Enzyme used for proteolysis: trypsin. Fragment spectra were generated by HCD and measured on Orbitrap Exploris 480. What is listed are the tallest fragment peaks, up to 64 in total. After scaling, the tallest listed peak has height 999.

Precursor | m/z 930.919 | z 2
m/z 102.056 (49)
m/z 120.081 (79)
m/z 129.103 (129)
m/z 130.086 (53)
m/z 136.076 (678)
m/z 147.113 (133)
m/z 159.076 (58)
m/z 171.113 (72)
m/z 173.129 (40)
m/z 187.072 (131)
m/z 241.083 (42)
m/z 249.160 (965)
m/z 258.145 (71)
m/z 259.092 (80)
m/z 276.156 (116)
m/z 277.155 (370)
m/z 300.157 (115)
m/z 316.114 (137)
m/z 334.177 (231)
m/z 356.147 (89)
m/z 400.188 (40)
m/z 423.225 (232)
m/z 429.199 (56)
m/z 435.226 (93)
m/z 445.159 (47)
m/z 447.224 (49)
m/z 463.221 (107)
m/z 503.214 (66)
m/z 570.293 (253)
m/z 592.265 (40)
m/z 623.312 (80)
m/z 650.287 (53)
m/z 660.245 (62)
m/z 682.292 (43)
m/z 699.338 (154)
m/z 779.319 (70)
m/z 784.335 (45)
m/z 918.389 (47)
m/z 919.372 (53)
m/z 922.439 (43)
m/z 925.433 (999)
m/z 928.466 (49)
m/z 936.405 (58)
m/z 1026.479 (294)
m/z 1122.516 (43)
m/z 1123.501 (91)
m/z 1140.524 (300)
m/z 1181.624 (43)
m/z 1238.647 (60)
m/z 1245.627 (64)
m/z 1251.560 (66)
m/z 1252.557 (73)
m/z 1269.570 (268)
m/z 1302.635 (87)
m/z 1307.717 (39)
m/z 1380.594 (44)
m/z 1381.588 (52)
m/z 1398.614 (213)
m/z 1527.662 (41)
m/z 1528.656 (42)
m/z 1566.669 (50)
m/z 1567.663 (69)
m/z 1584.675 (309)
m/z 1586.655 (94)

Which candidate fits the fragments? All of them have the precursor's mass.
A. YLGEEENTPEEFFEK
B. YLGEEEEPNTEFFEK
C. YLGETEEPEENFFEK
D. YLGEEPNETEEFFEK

A
In terms of matched b and y ions, the counts are 17 for A, 14 for B, 10 for C and 13 for D.

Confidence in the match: firm
Peak annotations: 102.06: imm E | 120.08: imm F | 129.10: y1-H2O | 130.09: y1-NH3 | 136.08: imm Y | 147.11: y1 | 159.08: int. GE-CO | 171.11: int. LG | 187.07: int. GE | 241.08: int. EE-H2O | 249.16: a2 | 258.15: y2-H2O | 259.09: int. EE | 276.16: y2 | 277.16: b2 | 300.16: int. LGE | 316.11: int. GEE | 334.18: b3 | 356.15: int. PEE | 423.23: y3 | 429.20: int. LGEE | 435.23: a4 | 445.16: int. GEEE | 463.22: b4 | 503.21: int. PEEF | 570.29: y4 | 592.27: b5 | 650.29: int. PEEFF | 699.34: y5 | 784.34: y13-NH3^2 | 918.39: b8-H2O | 919.37: b8-NH3 | 925.43: y7 | 936.41: b8 | 1026.48: y8 | 1122.52: y9-H2O | 1123.50: y9-NH3 | 1140.52: y9 | 1251.56: y10-H2O | 1252.56: y10-H2O iso1 | 1269.57: y10 | 1380.59: y11-H2O | 1381.59: y11-NH3 | 1398.61: y11 | 1527.66: y12 | 1528.66: y12 iso1 | 1566.67: y13-H2O | 1567.66: b13-H2O | 1584.68: y13